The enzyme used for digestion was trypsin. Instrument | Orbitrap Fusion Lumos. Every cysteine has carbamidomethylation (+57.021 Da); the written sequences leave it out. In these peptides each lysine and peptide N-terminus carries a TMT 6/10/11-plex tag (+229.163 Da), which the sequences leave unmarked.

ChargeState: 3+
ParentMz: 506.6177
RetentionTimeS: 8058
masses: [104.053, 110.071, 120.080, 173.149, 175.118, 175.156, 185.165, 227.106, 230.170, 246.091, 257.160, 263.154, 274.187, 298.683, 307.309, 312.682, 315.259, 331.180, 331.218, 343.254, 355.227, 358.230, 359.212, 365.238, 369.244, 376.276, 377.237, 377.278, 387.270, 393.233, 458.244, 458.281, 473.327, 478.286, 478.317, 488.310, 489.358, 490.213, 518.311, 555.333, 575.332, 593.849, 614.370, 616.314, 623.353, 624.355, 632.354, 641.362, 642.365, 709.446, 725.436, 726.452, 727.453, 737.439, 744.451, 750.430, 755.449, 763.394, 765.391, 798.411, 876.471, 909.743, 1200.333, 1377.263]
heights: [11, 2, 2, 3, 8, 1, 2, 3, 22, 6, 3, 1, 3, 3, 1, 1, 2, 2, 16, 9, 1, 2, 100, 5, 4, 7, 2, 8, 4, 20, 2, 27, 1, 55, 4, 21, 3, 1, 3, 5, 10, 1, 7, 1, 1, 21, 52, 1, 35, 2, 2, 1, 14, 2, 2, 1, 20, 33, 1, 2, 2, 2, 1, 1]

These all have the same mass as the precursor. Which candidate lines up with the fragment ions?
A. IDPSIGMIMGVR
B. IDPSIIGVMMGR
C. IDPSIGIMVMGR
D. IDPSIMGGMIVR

D, peptide IDPSIMGGMIVR.

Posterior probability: 99%
Labelled peaks: 104.053 -> immonium M, 175.118 -> y1, 230.170 -> whole tag, 246.091 -> int MGG, 257.160 -> y2-NH3, 274.187 -> y2, 315.259 -> a1, 343.254 -> b1, 387.270 -> y3, 458.281 -> b2, 518.311 -> y4, 555.333 -> b3, 575.332 -> y5, 614.370 -> a4, 624.355 -> b4-H2O, 632.354 -> y6, 642.365 -> b4, 727.453 -> a5, 737.439 -> b5-H2O, 755.449 -> b5, 763.394 -> y7, 876.471 -> y8